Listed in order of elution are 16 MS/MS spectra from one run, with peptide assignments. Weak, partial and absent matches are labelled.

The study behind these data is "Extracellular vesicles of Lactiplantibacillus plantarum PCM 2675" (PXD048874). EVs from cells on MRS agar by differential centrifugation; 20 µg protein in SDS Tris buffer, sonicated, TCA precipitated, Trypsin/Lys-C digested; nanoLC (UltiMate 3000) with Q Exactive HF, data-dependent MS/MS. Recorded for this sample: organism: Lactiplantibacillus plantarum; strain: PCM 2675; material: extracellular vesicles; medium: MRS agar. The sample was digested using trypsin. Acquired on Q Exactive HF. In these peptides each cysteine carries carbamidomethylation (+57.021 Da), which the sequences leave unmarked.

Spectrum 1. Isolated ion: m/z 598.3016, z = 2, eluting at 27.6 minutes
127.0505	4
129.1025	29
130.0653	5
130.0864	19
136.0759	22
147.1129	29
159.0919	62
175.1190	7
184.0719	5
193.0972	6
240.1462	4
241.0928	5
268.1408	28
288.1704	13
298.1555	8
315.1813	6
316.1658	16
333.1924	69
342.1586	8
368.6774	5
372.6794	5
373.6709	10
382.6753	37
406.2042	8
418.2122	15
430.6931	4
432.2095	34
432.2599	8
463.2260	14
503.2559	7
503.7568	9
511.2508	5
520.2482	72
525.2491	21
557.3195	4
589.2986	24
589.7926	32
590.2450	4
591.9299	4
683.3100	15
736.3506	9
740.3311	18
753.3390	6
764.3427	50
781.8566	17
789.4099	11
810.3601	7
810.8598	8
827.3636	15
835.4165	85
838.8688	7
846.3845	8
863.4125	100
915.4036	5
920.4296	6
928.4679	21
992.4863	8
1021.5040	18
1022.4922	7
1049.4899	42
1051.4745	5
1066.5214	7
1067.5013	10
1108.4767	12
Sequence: [Gln->pyro-Glu]-QRHGSSQVWK [90%]
Modified residues: cyclisation to pyroglutamate on the N-terminus | Bond coverage: 4 of 9 | Source protein: Filaggrin-2 (FLG2, Q5D862) | Location: 2336-2345
Fragment assignments:
147.1129  y(1) +K
333.1924  y(2) +W
432.2599  y(3) +V
928.4679  y(8)
268.1408  b(2) +[Gln->pyro-Glu]-QR
764.3427  b(7)
382.6753  b(7)²⁺
863.4125  b(8) +V
432.2095  b(8)²⁺
1049.4899  b(9) +W
525.2491  b(9)²⁺
129.1025  y(1)-H2O
130.0864  y(1)-NH3
315.1813  y(2)-H2O
316.1658  y(2)-NH3
373.6709  b(7)-H2O²⁺
846.3845  b(8)-NH3
240.1462  a(2)
736.3506  a(7)
835.4165  a(8)
589.2986  precursor-H2O²⁺
589.7926  precursor-NH3²⁺
159.0919  imm(W)

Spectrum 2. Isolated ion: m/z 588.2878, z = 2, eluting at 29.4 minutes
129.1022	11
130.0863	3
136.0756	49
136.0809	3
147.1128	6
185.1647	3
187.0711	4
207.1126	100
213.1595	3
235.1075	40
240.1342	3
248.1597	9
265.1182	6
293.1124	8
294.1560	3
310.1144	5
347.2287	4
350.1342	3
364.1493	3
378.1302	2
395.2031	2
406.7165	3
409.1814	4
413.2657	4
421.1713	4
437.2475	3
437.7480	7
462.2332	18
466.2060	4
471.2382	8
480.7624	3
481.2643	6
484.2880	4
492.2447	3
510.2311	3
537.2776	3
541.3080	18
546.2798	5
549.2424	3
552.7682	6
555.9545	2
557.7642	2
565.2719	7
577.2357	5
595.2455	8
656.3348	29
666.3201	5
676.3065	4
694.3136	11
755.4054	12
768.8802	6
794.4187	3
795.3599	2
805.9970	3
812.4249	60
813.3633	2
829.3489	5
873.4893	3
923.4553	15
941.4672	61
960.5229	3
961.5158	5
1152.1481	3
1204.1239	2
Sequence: AYEGVDGHVTK [99%]
Modified residues: none | Bond coverage: 10 of 10
Fragment assignments:
147.1128  y(1) +K
248.1597  y(2) +T
347.2287  y(3) +V
484.2880  y(4) +H
541.3080  y(5) +G
656.3348  y(6) +D
755.4054  y(7) +V
812.4249  y(8) +G
406.7165  y(8)²⁺
941.4672  y(9) +E
471.2382  y(9)²⁺
552.7682  y(10)²⁺ +Y
235.1075  b(2) +AY
364.1493  b(3) +E
421.1713  b(4) +G
829.3489  b(8)
129.1022  y(1)-H2O
130.0863  y(1)-NH3
794.4187  y(8)-H2O
923.4553  y(9)-H2O
462.2332  y(9)-H2O²⁺
207.1126  a(2)
187.0711  EG internal
265.1182  YE-CO internal
293.1124  YE internal
294.1560  GHV internal
310.1144  DGH internal
350.1342  YEG internal
395.2031  GHVT internal
409.1814  VDGH internal
136.0756  imm(Y)

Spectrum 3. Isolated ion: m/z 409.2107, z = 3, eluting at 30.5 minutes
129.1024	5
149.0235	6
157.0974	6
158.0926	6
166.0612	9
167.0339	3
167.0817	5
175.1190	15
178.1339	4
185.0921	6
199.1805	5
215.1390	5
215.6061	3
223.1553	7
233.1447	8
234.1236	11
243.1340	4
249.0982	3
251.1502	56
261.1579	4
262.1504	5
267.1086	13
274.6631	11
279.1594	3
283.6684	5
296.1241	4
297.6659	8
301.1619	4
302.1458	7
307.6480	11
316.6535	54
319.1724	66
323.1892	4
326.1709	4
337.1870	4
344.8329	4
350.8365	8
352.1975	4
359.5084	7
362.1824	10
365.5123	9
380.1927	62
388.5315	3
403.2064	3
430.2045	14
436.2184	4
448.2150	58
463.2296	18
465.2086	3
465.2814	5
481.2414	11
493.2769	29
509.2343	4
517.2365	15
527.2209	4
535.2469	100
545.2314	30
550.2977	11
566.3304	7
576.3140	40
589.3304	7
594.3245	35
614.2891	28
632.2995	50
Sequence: LHELTPSEGSR [99%]
Modified residues: none | Bond coverage: 9 of 10 | Source protein: Large ribosomal subunit protein uL15 (rplO, Q88XW7) | Location: 3-13
Fragment assignments:
175.1190  y(1) +R
262.1504  y(2) +S
319.1724  y(3) +G
448.2150  y(4) +E
535.2469  y(5) +S
632.2995  y(6) +P
316.6535  y(6)²⁺
251.1502  b(2) +LH
380.1927  b(3) +E
493.2769  b(4) +L
594.3245  b(5) +T
297.6659  b(5)²⁺
158.0926  y(1)-NH3
301.1619  y(3)-H2O
302.1458  y(3)-NH3
430.2045  y(4)-H2O
215.6061  y(4)-H2O²⁺
517.2365  y(5)-H2O
614.2891  y(6)-H2O
307.6480  y(6)-H2O²⁺
362.1824  b(3)-H2O
576.3140  b(5)-H2O
337.1870  b(6)-H2O²⁺
223.1553  a(2)
352.1975  a(3)
465.2814  a(4)
566.3304  a(5)
403.2064  precursor-H2O³⁺
157.0974  PS-CO internal
167.0817  PS-H2O internal
185.0921  PS internal
215.1390  LT internal
243.1340  EL internal
249.0982  HE-H2O internal
267.1086  HE internal
481.2414  HELT internal

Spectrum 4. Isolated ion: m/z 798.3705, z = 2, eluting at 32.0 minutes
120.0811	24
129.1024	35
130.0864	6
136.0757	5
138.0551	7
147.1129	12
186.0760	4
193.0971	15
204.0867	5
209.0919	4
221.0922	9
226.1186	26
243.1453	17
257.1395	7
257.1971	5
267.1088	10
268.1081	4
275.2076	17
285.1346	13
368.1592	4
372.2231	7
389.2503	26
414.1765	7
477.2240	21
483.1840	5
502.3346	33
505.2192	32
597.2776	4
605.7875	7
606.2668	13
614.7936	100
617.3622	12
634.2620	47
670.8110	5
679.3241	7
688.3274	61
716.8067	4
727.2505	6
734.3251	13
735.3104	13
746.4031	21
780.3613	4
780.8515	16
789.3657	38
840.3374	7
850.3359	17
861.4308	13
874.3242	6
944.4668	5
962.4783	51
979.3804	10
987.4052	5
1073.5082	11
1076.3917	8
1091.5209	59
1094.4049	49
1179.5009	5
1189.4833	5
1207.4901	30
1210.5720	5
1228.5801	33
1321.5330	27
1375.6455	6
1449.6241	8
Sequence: GYFHETDEDINKK [99%]
Modified residues: none | Bond coverage: 11 of 12
Fragment assignments:
147.1129  y(1) +K
275.2076  y(2) +K
389.2503  y(3) +N
502.3346  y(4) +I
617.3622  y(5) +D
746.4031  y(6) +E
861.4308  y(7) +D
962.4783  y(8) +T
1091.5209  y(9) +E
1228.5801  y(10) +H
614.7936  y(10)²⁺
1375.6455  y(11) +F
688.3274  y(11)²⁺
221.0922  b(2) +GY
368.1592  b(3) +F
505.2192  b(4) +H
634.2620  b(5) +E
735.3104  b(6) +T
850.3359  b(7) +D
979.3804  b(8) +E
1094.4049  b(9) +D
1207.4901  b(10) +I
1321.5330  b(11) +N
1449.6241  b(12) +K
129.1024  y(1)-H2O
130.0864  y(1)-NH3
257.1971  y(2)-H2O
372.2231  y(3)-NH3
944.4668  y(8)-H2O
1073.5082  y(9)-H2O
1210.5720  y(10)-H2O
605.7875  y(10)-H2O²⁺
679.3241  y(11)-H2O²⁺
1076.3917  b(9)-H2O
1189.4833  b(10)-H2O
716.8067  b(12)-NH3²⁺
193.0971  a(2)
477.2240  a(4)
606.2668  a(5)
1179.5009  a(10)
789.3657  precursor-H2O²⁺
243.1453  NK internal
257.1395  FH-CO internal
267.1088  HE internal
285.1346  FH internal
414.1765  FHE internal
483.1840  HETD internal
120.0811  imm(F)
136.0757  imm(Y)

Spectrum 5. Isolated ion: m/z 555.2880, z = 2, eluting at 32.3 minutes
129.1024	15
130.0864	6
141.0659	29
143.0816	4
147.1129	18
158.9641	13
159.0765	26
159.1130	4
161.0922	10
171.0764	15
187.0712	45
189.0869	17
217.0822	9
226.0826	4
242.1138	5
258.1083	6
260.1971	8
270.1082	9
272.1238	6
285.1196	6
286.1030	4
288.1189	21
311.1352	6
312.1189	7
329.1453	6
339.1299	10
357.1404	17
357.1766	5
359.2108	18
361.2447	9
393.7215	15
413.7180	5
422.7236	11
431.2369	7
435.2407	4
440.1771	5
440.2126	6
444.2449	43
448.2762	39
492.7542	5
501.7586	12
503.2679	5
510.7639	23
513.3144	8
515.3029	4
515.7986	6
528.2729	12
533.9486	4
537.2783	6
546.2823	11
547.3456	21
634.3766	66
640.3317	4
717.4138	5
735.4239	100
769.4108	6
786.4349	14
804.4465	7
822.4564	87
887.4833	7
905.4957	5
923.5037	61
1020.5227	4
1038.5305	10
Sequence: ADTSTSVSTIK [99%]
Modified residues: none | Bond coverage: 10 of 10
Fragment assignments:
147.1129  y(1) +K
260.1971  y(2) +I
361.2447  y(3) +T
448.2762  y(4) +S
547.3456  y(5) +V
634.3766  y(6) +S
735.4239  y(7) +T
822.4564  y(8) +S
923.5037  y(9) +T
1038.5305  y(10) +D
187.0712  b(2) +AD
288.1189  b(3) +T
129.1024  y(1)-H2O
130.0864  y(1)-NH3
717.4138  y(7)-H2O
359.2108  y(7)-H2O²⁺
804.4465  y(8)-H2O
905.4957  y(9)-H2O
1020.5227  y(10)-H2O
510.7639  y(10)-H2O²⁺
270.1082  b(3)-H2O
357.1404  b(4)-H2O
159.0765  a(2)
546.2823  precursor-H2O²⁺
161.0922  TS-CO internal
171.0764  TS-H2O internal
189.0869  TS internal
217.0822  DT internal

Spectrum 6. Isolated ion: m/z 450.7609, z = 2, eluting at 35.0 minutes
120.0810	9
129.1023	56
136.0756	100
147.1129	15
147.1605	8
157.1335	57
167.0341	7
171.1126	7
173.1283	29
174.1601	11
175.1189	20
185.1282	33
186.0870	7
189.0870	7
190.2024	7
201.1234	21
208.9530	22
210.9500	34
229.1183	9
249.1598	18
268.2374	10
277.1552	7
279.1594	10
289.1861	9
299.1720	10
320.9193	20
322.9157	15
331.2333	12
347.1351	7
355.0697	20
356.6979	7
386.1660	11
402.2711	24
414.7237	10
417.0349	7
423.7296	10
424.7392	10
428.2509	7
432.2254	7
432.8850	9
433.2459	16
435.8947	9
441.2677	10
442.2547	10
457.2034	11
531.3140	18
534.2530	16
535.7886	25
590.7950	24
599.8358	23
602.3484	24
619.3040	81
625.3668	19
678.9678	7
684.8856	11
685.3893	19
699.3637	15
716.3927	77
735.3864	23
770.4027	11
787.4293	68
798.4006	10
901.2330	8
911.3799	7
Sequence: LANAEAALK [99%]
Modified residues: none | Bond coverage: 7 of 8
Fragment assignments:
147.1129  y(1) +K
331.2333  y(3) +AL
402.2711  y(4) +A
531.3140  y(5) +E
602.3484  y(6) +A
716.3927  y(7) +N
787.4293  y(8) +A
185.1282  b(2) +LA
299.1720  b(3) +N
129.1023  y(1)-H2O
699.3637  y(7)-NH3
770.4027  y(8)-NH3
157.1335  a(2)
386.1660  ANAE internal

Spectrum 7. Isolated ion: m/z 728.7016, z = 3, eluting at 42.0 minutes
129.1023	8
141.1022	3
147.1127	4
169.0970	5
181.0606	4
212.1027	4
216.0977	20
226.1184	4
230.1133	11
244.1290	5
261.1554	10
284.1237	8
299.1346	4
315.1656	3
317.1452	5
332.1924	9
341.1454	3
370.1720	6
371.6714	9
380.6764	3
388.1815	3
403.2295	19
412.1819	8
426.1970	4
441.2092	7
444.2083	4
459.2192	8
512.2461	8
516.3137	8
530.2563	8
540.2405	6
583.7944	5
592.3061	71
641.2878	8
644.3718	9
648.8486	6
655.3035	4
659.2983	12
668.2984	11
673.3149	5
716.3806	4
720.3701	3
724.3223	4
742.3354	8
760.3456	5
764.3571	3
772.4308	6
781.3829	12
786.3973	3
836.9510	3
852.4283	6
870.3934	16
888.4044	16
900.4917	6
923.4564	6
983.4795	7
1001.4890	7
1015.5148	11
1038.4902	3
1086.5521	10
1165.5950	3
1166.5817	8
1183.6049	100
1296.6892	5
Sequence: SQTAAAETQIPADQQQIAANK [99%]
Modified residues: none | Bond coverage: 19 of 20
Fragment assignments:
147.1127  y(1) +K
261.1554  y(2) +N
332.1924  y(3) +A
403.2295  y(4) +A
516.3137  y(5) +I
644.3718  y(6) +Q
772.4308  y(7) +Q
900.4917  y(8) +Q
1015.5148  y(9) +D
1086.5521  y(10) +A
1183.6049  y(11) +P
592.3061  y(11)²⁺
1296.6892  y(12) +I
648.8486  y(12)²⁺
216.0977  b(2) +SQ
317.1452  b(3) +T
388.1815  b(4) +A
459.2192  b(5) +A
530.2563  b(6) +A
659.2983  b(7) +E
760.3456  b(8) +T
888.4044  b(9) +Q
1001.4890  b(10) +I
129.1023  y(1)-H2O
244.1290  y(2)-NH3
315.1656  y(3)-NH3
1165.5950  y(11)-H2O
1166.5817  y(11)-NH3
583.7944  y(11)-NH3²⁺
299.1346  b(3)-H2O
370.1720  b(4)-H2O
441.2092  b(5)-H2O
512.2461  b(6)-H2O
641.2878  b(7)-H2O
742.3354  b(8)-H2O
870.3934  b(9)-H2O
983.4795  b(10)-H2O
141.1022  PA-CO internal
169.0970  PA internal
212.1027  QT-H2O internal
230.1133  QT internal
284.1237  PAD internal
412.1819  PADQ internal
540.2405  PADQQ internal
668.2984  PADQQQ internal

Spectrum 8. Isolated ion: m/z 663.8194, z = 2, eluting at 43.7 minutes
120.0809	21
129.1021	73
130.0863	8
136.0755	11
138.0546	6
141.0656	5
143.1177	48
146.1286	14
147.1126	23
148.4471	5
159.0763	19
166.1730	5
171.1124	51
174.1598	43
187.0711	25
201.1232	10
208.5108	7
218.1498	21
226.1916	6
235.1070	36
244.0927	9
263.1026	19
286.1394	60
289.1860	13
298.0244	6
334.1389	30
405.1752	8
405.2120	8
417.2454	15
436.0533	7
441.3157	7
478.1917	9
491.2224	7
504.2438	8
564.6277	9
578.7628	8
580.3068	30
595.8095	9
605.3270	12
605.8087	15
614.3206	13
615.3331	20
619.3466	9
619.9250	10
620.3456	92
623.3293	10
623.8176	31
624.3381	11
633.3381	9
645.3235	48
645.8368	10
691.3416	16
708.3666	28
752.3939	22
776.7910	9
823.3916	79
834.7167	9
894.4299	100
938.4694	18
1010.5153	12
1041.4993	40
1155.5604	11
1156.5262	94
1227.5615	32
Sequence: VADFADQYQAAK [99%]
Modified residues: none | Bond coverage: 11 of 11
Fragment assignments:
147.1126  y(1) +K
218.1498  y(2) +A
289.1860  y(3) +A
417.2454  y(4) +Q
580.3068  y(5) +Y
708.3666  y(6) +Q
823.3916  y(7) +D
894.4299  y(8) +A
1041.4993  y(9) +F
1156.5262  y(10) +D
578.7628  y(10)²⁺
1227.5615  y(11) +A
171.1124  b(2) +VA
286.1394  b(3) +D
504.2438  b(5) +FA
129.1021  y(1)-H2O
130.0863  y(1)-NH3
201.1232  y(2)-NH3
691.3416  y(6)-NH3
143.1177  a(2)
159.0763  AD-CO internal
187.0711  AD internal
235.1070  DF-CO internal
244.0927  DQ internal
263.1026  DF internal
334.1389  ADF internal
405.1752  ADFA internal
478.1917  ADQY internal
491.2224  QYQA internal
120.0809  imm(F)
136.0755  imm(Y)

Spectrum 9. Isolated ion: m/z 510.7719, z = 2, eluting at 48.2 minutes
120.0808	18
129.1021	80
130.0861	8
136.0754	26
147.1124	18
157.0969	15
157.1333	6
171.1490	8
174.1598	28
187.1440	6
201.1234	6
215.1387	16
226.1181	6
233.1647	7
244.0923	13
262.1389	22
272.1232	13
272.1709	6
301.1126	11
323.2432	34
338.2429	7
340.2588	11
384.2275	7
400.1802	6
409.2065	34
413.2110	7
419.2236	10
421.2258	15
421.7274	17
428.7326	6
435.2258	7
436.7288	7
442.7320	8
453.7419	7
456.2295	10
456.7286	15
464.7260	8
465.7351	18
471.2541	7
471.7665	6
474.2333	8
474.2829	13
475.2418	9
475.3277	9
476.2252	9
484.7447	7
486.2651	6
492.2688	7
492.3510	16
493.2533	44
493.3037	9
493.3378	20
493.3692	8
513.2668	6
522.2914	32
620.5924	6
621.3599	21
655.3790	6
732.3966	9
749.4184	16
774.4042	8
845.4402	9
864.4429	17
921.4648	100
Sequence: VGDQVLFDK [99%]
Modified residues: none | Bond coverage: 8 of 8
Fragment assignments:
147.1124  y(1) +K
262.1389  y(2) +D
409.2065  y(3) +F
522.2914  y(4) +L
621.3599  y(5) +V
749.4184  y(6) +Q
864.4429  y(7) +D
921.4648  y(8) +G
157.0969  b(2) +VG
272.1232  b(3) +D
400.1802  b(4) +Q
130.0861  y(1)-NH3
732.3966  y(6)-NH3
129.1021  a(2)
244.0923  DQ internal
301.1126  GDQ internal
120.0808  imm(F)

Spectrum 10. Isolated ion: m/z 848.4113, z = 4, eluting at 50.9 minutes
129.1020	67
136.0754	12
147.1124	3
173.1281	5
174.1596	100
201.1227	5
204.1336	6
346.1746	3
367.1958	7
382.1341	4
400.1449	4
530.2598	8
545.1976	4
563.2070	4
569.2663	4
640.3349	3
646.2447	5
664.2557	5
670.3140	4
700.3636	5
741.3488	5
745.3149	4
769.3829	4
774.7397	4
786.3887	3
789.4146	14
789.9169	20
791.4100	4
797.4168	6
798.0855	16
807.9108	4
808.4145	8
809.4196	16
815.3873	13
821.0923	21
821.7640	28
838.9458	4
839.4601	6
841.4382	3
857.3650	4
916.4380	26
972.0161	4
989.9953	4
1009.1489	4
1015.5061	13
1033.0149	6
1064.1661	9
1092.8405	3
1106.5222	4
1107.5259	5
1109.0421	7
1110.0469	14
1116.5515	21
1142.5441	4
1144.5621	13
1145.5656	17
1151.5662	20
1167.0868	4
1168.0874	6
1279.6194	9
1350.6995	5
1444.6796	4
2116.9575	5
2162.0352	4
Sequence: no peptide assigned

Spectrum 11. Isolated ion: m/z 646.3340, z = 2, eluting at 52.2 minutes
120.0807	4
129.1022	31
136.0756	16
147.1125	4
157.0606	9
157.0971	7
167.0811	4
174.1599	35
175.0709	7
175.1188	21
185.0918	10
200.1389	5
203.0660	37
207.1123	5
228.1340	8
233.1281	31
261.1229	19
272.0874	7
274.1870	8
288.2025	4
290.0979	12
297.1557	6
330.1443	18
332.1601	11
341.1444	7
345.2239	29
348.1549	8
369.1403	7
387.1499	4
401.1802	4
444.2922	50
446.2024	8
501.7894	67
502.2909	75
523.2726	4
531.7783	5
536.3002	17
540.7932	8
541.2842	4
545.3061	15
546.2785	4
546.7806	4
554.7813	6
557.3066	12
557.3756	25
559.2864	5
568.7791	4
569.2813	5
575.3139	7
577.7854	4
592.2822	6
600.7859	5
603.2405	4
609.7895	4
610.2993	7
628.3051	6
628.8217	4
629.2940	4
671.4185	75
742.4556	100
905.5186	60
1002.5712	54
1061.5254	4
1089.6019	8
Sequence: SDSPYANIVAVR [99%]
Modified residues: none | Bond coverage: 10 of 11
Fragment assignments:
175.1188  y(1) +R
274.1870  y(2) +V
345.2239  y(3) +A
444.2922  y(4) +V
557.3756  y(5) +I
671.4185  y(6) +N
742.4556  y(7) +A
905.5186  y(8) +Y
1002.5712  y(9) +P
501.7894  y(9)²⁺
1089.6019  y(10) +S
545.3061  y(10)²⁺
203.0660  b(2) +SD
290.0979  b(3) +S
387.1499  b(4) +P
536.3002  y(10)-H2O²⁺
272.0874  b(3)-H2O
369.1403  b(4)-H2O
603.2405  b(6)-H2O
175.0709  a(2)
157.0971  SP-CO internal
167.0811  SP-H2O internal
185.0918  SP internal
200.1389  NI-CO internal
228.1340  NI internal
233.1281  PY-CO internal
261.1229  PY internal
330.1443  SPY-H2O internal
332.1601  PYA internal
348.1549  SPY internal
446.2024  PYAN internal
559.2864  PYANI internal
136.0756  imm(Y)
502.2909  y(9)²⁺ isotope

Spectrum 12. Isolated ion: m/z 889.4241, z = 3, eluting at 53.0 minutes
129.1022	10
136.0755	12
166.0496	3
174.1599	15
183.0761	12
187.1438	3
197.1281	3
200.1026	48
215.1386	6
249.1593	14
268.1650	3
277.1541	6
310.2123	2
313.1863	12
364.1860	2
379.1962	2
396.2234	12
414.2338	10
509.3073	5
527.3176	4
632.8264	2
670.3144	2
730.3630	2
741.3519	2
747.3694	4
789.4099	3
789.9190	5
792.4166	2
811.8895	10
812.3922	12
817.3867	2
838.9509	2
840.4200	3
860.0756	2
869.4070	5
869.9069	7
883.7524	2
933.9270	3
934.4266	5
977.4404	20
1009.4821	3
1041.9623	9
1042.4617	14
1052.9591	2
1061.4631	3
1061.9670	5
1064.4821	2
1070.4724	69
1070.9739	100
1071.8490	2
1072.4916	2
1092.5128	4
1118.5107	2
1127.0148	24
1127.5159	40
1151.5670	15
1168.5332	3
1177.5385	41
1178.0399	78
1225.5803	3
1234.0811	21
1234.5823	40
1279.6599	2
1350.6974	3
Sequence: AQITLGESEDETETTGSEIGRTWR [90%]
Modified residues: none | Bond coverage: 10 of 23
Fragment assignments:
747.3694  y(13)²⁺
811.8895  y(14)²⁺ +E
869.4070  y(15)²⁺ +D
933.9270  y(16)²⁺ +E
977.4404  y(17)²⁺ +S
1041.9623  y(18)²⁺ +E
1070.4724  y(19)²⁺ +G
1127.0148  y(20)²⁺ +L
1177.5385  y(21)²⁺ +T
1234.0811  y(22)²⁺ +I
200.1026  b(2) +AQ
313.1863  b(3) +I
414.2338  b(4) +T
527.3176  b(5) +L
1061.4631  y(19)-H2O²⁺
1061.9670  y(19)-NH3²⁺
1118.5107  y(20)-NH3²⁺
1168.5332  y(21)-H2O²⁺
183.0761  b(2)-NH3
396.2234  b(4)-H2O
509.3073  b(5)-H2O
883.7524  precursor-NH3³⁺
187.1438  IT-CO internal
197.1281  IT-H2O internal
215.1386  IT internal
812.3922  y(14)²⁺ isotope
869.9069  y(15)²⁺ isotope
934.4266  y(16)²⁺ isotope
1042.4617  y(18)²⁺ isotope
1070.9739  y(19)²⁺ isotope
1127.5159  y(20)²⁺ isotope
1178.0399  y(21)²⁺ isotope
1234.5823  y(22)²⁺ isotope
Probably mixed in: YLSYSGAQHYVAM[Oxidation]SGDEVGAVAKPDVVATSGSYR (4+), giving b(2) 277.1541, b(3) 364.1860, y(6) 670.3144, y(7) 741.3519, y(8) 840.4200, y(11) 1151.5670, y(12) 1279.6599, y(13) 1350.6974

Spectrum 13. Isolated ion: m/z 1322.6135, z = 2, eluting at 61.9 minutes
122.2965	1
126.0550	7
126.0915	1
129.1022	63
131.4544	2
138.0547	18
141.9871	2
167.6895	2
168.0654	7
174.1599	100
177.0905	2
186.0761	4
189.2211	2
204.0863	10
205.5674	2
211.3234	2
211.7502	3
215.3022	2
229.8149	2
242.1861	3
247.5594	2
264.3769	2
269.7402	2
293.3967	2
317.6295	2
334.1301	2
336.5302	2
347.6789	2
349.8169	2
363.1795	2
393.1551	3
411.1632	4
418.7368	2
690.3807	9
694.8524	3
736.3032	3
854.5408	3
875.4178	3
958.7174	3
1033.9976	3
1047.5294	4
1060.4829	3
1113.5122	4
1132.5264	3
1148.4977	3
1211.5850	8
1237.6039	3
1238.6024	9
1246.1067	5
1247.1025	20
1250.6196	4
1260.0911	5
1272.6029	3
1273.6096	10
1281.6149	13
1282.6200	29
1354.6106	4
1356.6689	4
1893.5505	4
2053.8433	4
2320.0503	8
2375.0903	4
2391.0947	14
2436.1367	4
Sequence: unassigned

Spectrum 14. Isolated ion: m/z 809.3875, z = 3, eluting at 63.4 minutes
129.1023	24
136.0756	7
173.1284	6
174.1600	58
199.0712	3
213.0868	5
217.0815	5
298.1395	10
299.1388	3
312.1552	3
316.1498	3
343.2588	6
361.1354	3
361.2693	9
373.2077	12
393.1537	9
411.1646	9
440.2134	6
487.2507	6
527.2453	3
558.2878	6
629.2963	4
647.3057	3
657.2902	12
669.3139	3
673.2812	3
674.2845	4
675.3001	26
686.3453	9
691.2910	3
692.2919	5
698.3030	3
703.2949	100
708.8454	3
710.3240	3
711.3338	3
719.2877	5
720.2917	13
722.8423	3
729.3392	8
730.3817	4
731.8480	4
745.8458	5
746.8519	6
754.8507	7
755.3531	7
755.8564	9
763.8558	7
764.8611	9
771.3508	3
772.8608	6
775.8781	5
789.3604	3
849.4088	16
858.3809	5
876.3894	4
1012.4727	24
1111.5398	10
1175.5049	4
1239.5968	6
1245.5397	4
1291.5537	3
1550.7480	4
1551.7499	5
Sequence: DTVSGTDLSPDVQVYYQANPEK [99%]
Modified residues: none | Bond coverage: 12 of 21
Fragment assignments:
373.2077  y(3) +PEK
487.2507  y(4) +N
558.2878  y(5) +A
686.3453  y(6) +Q
849.4088  y(7) +Y
1012.4727  y(8) +Y
1111.5398  y(9) +V
1239.5968  y(10) +Q
1550.7480  y(13) +PDV
775.8781  y(13)²⁺
217.0815  b(2) +DT
316.1498  b(3) +V
789.3604  b(8)
876.3894  b(9) +S
129.1023  y(1)-H2O
669.3139  y(6)-NH3
199.0712  b(2)-H2O
298.1395  b(3)-H2O
771.3508  b(8)-H2O
858.3809  b(9)-H2O
312.1552  PDV internal
361.1354  SGTD internal
440.2134  PDVQ internal
136.0756  imm(Y)
1551.7499  y(13) isotope

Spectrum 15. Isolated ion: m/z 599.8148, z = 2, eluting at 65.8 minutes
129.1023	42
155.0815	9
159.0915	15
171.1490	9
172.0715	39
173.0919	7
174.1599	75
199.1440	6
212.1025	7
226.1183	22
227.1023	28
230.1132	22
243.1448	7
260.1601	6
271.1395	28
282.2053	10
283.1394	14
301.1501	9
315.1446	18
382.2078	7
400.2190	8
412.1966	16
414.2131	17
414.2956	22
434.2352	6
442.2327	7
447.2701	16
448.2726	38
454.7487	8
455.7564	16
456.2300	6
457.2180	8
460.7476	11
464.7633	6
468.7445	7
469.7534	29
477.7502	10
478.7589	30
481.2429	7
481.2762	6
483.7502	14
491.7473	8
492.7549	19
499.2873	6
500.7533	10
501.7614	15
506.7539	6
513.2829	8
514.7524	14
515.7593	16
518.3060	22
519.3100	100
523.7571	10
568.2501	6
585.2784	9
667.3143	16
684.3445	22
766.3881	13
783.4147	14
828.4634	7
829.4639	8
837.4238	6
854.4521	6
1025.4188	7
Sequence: GNVWQVVATQP [99%]
Modified residues: none | Bond coverage: 7 of 10
Fragment assignments:
172.0715  b(2) +GN
271.1395  b(3) +V
457.2180  b(4) +W
585.2784  b(5) +Q
684.3445  b(6) +V
783.4147  b(7) +V
854.4521  b(8) +A
226.1183  y(2)-H2O
227.1023  y(2)-NH3
568.2501  b(5)-NH3
667.3143  b(6)-NH3
766.3881  b(7)-NH3
837.4238  b(8)-NH3
243.1448  a(3)
283.1394  ATQ-H2O internal
301.1501  ATQ internal
400.2190  VATQ internal
414.2131  VWQ internal
513.2829  VWQV internal
159.0915  imm(W)

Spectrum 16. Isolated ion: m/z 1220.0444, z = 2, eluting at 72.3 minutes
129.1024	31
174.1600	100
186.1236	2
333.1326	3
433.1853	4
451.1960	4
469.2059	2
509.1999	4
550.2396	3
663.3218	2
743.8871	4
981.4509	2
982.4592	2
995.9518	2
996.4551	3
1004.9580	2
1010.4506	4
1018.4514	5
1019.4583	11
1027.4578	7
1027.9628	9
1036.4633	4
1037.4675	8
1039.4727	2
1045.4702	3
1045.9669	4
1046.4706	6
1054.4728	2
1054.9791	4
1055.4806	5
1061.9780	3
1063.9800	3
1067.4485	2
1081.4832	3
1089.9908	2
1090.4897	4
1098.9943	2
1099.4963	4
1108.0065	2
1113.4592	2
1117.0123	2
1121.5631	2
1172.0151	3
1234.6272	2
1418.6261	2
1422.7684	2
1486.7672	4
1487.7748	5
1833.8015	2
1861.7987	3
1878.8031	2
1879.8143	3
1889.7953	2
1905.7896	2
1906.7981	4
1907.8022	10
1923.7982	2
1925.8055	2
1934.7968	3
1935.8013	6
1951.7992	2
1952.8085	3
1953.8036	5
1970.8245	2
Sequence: not identified